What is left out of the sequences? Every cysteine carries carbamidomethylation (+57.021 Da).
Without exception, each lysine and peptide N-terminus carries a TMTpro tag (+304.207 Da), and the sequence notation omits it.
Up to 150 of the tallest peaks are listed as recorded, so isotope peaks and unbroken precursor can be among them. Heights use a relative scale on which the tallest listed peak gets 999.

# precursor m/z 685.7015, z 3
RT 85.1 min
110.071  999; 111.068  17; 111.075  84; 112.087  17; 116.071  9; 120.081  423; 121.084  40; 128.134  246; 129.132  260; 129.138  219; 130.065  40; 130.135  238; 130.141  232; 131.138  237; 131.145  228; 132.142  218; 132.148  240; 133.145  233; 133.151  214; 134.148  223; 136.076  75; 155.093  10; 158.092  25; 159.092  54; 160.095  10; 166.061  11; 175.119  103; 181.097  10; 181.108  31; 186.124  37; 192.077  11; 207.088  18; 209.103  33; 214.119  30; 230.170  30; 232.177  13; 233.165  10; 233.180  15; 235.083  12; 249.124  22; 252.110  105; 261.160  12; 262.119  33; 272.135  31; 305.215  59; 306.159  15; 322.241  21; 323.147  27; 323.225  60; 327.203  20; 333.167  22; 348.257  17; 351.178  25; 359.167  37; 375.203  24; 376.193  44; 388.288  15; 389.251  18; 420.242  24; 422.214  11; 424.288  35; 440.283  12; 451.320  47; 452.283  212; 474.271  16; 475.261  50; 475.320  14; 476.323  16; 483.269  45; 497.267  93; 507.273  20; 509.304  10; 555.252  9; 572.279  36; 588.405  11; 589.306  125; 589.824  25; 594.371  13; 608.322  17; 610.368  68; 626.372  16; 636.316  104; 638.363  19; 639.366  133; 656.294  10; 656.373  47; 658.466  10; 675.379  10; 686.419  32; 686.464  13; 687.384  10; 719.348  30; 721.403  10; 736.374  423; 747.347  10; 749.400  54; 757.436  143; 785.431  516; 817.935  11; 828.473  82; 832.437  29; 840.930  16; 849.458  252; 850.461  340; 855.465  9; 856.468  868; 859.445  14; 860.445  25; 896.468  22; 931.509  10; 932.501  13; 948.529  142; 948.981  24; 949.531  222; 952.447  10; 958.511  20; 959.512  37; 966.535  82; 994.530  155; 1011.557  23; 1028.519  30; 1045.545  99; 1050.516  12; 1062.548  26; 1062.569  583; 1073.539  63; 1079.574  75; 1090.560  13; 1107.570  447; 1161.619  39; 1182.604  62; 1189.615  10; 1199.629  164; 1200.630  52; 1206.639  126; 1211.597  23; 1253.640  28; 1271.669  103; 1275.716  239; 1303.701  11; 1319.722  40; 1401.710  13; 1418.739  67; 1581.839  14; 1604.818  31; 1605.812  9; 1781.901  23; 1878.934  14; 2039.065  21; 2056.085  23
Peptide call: FWFAHNVLFNVSNR 99%
Chemical formula: C92[13C]7H140N24[15N]2O22 | Precursor error: +0.8 ppm | Intensity explained: 77% | Backbone bonds with an ion: 12 of 13 | Precursor neutral mass: 2054.083 Da | Residues the ladder does not order: S12-N13
What each peak is:
immonium H 110.071
immonium H 13C 111.075
immonium R-NH3 112.087
immonium F 120.081
immonium F 13C 121.084
reporter ion 128.134
reporter ion 129.132
reporter ion 129.138
reporter ion 130.135
reporter ion 130.141
reporter ion 131.138
reporter ion 131.145
reporter ion 132.142
reporter ion 132.148
reporter ion 133.145
reporter ion 133.151
reporter ion 134.148
y1-NH3 158.092
immonium W 159.092
immonium W 13C 160.095
y1 175.119
int AH-CO 181.108
int NV-CO 186.124
int AH 209.103
int NV 214.119
int LF-CO 233.165
int HN 252.110
int LF 261.160
int FN 262.119
y2-NH3 272.135
intact tag 305.215
int AHN 323.147
int NVL 327.203
int HNV 351.178
y3-NH3 359.167
int LFN 375.203
y3 376.193
int AHNV 422.214
a1 424.288
b1 452.283
int NVLF 474.271
y4 475.261
b5 2+ 497.267
y5-NH3 572.279
y5 589.306
a2 610.368
b2 638.363
y6-NH3 719.348
y6 736.374
a3 757.436
b3 785.431
a4 828.473
y7-NH3 832.437
y7 849.458
b4 856.468
y8 948.529
y9-NH3 1045.545
y9 1062.569
a6 1079.574
b6 1107.570
y10-NH3 1182.604
b7-NH3 1189.615
y10 1199.629
y10 13C 1200.630
b7 1206.639
y11-NH3 1253.640
b8 1319.722

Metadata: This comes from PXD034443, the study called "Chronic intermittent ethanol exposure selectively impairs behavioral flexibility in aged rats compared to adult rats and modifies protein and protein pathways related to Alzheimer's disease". Taxon: Rattus norvegicus. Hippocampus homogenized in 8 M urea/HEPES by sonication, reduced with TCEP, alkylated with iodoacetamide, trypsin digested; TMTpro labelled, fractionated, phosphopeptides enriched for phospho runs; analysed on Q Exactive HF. Conditions of this sample: material: hippocampus; time: aged (70 weeks old at start); tmt mix: ethanol gavage and water gavage rats; fraction: 9. Cleaved with trypsin. Instrument used: Q Exactive HF.